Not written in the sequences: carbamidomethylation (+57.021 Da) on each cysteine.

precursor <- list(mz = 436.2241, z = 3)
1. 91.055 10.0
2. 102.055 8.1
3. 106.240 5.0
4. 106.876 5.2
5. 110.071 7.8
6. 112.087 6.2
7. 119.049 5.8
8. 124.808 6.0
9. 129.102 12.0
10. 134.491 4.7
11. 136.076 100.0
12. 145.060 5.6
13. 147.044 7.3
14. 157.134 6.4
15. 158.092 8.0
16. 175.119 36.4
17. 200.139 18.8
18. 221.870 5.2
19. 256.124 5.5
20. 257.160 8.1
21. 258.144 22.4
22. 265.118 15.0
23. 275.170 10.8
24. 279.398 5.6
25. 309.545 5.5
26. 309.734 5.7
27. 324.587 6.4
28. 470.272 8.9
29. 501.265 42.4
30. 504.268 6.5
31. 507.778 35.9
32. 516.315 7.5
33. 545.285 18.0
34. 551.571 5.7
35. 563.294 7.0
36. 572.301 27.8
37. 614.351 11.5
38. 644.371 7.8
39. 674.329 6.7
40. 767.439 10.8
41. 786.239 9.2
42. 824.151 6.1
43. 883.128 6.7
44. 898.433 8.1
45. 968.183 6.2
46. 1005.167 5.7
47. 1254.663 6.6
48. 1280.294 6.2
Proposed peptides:
#1 YEALREPMAAR | 99%
Modified residues: none
Formula: C56H91N17O17S
Calculated mass: 1305.6500 Da
Mass error: +0.4 ppm
Intensity explained: 47%
Cleavages seen: 5 of 10
From protein: Spectrin alpha chain, non-erythrocytic 1 (SPTAN1, A0A671Y1K4)
Neutral mass: 1305.650 Da
Residues whose order the peaks leave open: A3-R5, P7-A10
Assigned peaks:
immonium E: 102.055
immonium R-17: 112.087
immonium Y: 136.076
y1-17: 158.092
y1: 175.119
a2: 265.118
internal EALR: 470.272
y9^2: 507.778
y5: 545.285
y10-18^2: 563.294
y10^2: 572.301
y6: 674.329

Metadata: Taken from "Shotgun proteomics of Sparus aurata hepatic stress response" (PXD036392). The material is from Sparus aurata. Experimental condition: material: liver; trial: net handling; time: 45 days. Proteins were cut into peptides with trypsin. Instrument used: Q Exactive.